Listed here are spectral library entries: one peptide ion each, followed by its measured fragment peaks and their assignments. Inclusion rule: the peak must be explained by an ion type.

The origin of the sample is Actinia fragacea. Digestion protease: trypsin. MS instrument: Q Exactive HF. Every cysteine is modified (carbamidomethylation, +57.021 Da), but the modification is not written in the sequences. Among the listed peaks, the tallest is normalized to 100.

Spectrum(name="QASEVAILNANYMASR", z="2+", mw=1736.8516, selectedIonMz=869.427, MZ=[101.071, 102.055, 172.108, 175.118, 199.071, 200.103, 217.081, 270.107, 316.149, 333.187, 387.185, 398.165, 416.176, 497.234, 498.218, 568.270, 569.254, 586.281, 681.357, 741.332, 812.365, 860.426, 926.412, 1039.497, 1152.580, 1223.618, 1322.681, 1538.755], ab=[19, 10, 17, 14, 18, 39, 15, 12, 11, 12, 14, 26, 22, 12, 31, 13, 20, 13, 10, 14, 18, 26, 77, 93, 75, 100, 36, 22], ann=["a1", "imm(E)", "a2", "y1", "internal SE-H2O", "b2", "internal SE", "b3-NH3", "internal SEV", "y3", "internal ASEV", "b4-H2O", "b4", "b5-H2O", "b5-NH3", "b6-H2O", "b6-NH3", "b6", "b7-H2O", "y6", "y7", "prec-H2O^2+", "y8", "y9", "y10", "y11", "y12", "y14"])
Certainty: 90%

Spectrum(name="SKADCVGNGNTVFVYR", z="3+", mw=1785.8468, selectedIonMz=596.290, MZ=[120.081, 133.043, 136.076, 173.128, 175.119, 201.123, 216.134, 232.111, 260.105, 321.155, 338.181, 437.250, 562.226, 584.317, 661.294, 683.386, 784.434, 898.471, 1003.420, 1109.536], ab=[25, 10, 10, 9, 19, 6, 9, 6, 8, 10, 16, 18, 7, 100, 6, 25, 15, 6, 6, 4], ann=["imm(F)", "imm(C(cam))", "imm(Y)", "internal TV-CO", "y1", "internal TV", "b2", "internal CV-CO", "internal CV", "y2-NH3", "y2", "y3", "b5", "y4", "b6", "y5", "y6", "y7", "b10", "y10-NH3"])
Certainty: 98%

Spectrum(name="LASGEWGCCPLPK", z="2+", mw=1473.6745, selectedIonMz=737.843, MZ=[129.102, 147.112, 157.133, 159.091, 185.128, 244.165, 272.159, 274.102, 345.139, 454.300, 614.328, 774.362, 831.381, 1017.461, 1203.519, 1290.551, 1291.557], ab=[47, 25, 49, 19, 54, 63, 14, 19, 20, 27, 19, 19, 100, 75, 25, 28, 32], ann=["y1-H2O", "y1", "a2", "imm(W)", "b2", "y2", "b3", "internal SGE", "internal ASGE", "y4", "y5", "y6", "y7", "y8", "y10", "y11", "y11 13C"])
Certainty: 99%

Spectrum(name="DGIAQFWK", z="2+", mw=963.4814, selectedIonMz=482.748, MZ=[120.081, 129.102, 130.086, 143.118, 145.060, 147.113, 159.091, 171.112, 173.055, 200.103, 258.144, 286.138, 306.159, 316.165, 333.192, 334.154, 347.170, 480.259, 533.247, 590.306, 591.288, 608.316, 679.355], ab=[64, 15, 15, 30, 8, 30, 12, 6, 16, 30, 18, 15, 10, 7, 42, 10, 30, 39, 7, 7, 18, 16, 100], ann=["imm(F)", "y1-H2O", "y1-NH3", "internal GI-CO", "a2", "y1", "imm(W)", "internal GI", "b2", "internal AQ", "a3", "b3", "internal FW-CO", "y2-NH3", "y2", "internal FW", "internal AQF", "y3", "internal AQFW", "y4-H2O", "y4-NH3", "y4", "y5"])
Certainty: 99%